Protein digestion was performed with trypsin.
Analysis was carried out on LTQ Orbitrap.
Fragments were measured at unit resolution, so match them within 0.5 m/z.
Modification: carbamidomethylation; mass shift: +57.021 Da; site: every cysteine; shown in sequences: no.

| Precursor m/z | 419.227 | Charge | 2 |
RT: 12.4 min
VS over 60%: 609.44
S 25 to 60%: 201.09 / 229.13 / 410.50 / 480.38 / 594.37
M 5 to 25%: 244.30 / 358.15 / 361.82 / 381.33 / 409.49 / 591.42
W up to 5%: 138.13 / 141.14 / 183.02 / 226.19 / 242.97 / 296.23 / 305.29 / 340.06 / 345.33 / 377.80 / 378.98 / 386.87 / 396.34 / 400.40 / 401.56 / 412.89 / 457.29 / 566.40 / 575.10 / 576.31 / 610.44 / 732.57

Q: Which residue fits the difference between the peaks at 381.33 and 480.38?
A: The gap comes to 99.05. The residue that fits is valine (V), residue mass 99.07.

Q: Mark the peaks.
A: a2 at 201.09; y2-H2O at 226.19; b2 at 229.13; y2 at 244.30; y5-H2O^2 at 296.23; y5^2 at 305.29; b3 at 358.15; y6^2 at 361.82; y3 at 381.33; p-H2O^2 at 410.50; b4 at 457.29; y4 at 480.38; a5 at 566.40; b5-H2O at 576.31; y5-H2O at 591.42; b5 at 594.37; y5 at 609.44; y5 iso1 at 610.44

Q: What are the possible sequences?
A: DLEVHPK
Posterior probability: 0.98

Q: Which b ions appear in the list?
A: b2, b3, b4 and b5.